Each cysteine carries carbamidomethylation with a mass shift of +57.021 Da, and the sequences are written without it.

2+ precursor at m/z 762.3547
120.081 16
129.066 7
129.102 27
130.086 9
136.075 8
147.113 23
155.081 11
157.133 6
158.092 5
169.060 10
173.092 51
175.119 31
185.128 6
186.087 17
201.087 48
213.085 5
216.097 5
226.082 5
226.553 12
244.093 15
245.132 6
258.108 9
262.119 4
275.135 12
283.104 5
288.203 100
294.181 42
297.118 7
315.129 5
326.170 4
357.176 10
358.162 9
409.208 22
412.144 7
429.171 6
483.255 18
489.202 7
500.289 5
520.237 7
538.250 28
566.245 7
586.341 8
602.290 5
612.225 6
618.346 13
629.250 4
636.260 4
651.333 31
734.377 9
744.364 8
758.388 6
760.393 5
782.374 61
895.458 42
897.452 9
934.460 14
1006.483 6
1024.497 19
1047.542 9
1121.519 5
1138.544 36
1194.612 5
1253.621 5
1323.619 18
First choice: AEGQNEIMLEDFK
Est. probability: 99%
PTMs: none; Molecular formula: C65H102N16O24S; Precursor mass error: -1.6 ppm; Intensity explained: 63%; Bonds covered: 11 of 12; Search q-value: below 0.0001; From protein: CRISPR-associated protein, Cmr4 family (Ferpe_1534, H9UDK9); Position in protein: 144-156; Taxon: Fervidobacterium pennivorans; Precursor neutral mass: 1522.695 Da
Annotated peaks:
| m/z | ion |
|---|---|
| 782.374 | y6 |
| 173.092 | a2 |
| 201.087 | b2 |
| 895.458 | y7 |
| 294.181 | y2 |
| 1138.544 | y9 |
| 651.333 | y5 |
| 538.250 | y4 |
| 129.102 | y1-H2O |
| 147.113 | y1 |
| 409.208 | y3 |
| 1024.497 | y8 |
| 1323.619 | y11 |
| 186.087 | GQ internal |
| 120.081 | immonium F |
| 244.093 | NE internal |
| 357.176 | NEI internal |
| 130.086 | y1-NH3 |
| 358.162 | LED internal |
| 258.108 | b3 |
| 520.237 | y4-H2O |
| 297.118 | EGQ-H2O internal |
| 489.202 | MLED internal |
| 1006.483 | y8-H2O |
| 612.225 | b6-NH3 |
| 245.132 | IM internal |
| 429.171 | EGQN internal |
| 1121.519 | y9-NH3 |
| 226.082 | NE-H2O internal |
| 158.092 | GQ-CO internal |
| 216.097 | NE-CO internal |
| 315.129 | EGQ internal |
| 629.250 | b6 |

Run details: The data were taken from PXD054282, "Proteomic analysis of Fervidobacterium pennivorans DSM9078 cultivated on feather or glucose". The sample material stems from Fervidobacterium pennivorans DSM 9078. Experimental condition: strain: DSM 9078; genome: CP003260. Protein digestion was performed with trypsin. Instrument for these spectra: Orbitrap Exploris 480.